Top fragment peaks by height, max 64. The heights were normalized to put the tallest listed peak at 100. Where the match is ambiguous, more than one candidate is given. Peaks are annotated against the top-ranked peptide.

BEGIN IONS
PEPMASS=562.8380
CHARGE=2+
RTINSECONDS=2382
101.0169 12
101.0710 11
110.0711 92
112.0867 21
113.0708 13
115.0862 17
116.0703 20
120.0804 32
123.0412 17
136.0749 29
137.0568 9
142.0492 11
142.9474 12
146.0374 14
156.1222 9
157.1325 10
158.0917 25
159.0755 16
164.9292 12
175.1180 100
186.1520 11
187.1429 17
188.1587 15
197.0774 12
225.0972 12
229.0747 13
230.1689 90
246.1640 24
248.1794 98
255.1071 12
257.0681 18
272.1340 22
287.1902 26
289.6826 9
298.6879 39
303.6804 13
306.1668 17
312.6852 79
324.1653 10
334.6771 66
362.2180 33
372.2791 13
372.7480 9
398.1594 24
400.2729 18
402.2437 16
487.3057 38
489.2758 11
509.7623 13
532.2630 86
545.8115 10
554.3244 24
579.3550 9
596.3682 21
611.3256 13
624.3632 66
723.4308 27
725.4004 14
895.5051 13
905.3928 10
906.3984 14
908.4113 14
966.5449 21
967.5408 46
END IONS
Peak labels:
175.1180 y1
402.2437 y3
725.4004 y6
287.1902 b1
400.2729 b2
487.3057 b3
624.3632 b4
312.6852 b4 2+
723.4308 b5
362.2180 b5 2+
158.0917 y1-NH3
272.1340 y2-NH3
303.6804 b4-H2O 2+
372.2791 a2
596.3682 a4
554.3244 precursor-NH3 2+
324.1653 SHV internal
110.0711 imm H
112.0867 imm R-NH3
230.1689 intact tag
Putative peptide: [TMT6plex]-GLSHVLNR
Estimated confidence: 98%
PTMs: a TMT 6/10/11-plex tag on the N-terminus; Theoretical neutral mass: 1123.6665 Da; Error: -4.5 ppm; Bond coverage: 6 of 7; Protein: MMS19 nucleotide excision repair protein homolog (Mms19, Q9D071); Observed mass: 1123.661 Da; Residues the ladder does not order: L6-N7

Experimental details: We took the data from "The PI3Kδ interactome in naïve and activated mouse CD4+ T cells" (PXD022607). Taxonomy: Mus musculus. Sample conditions: material: CD4+ T cell blasts; extract: streptavidin affinity purification; mixed: p110δ-AviTag vs control pull-down, unstimulated vs TCR-stimulated. Digestion protease: trypsin. Recorded with HCD fragmentation (instrument: Q Exactive Plus).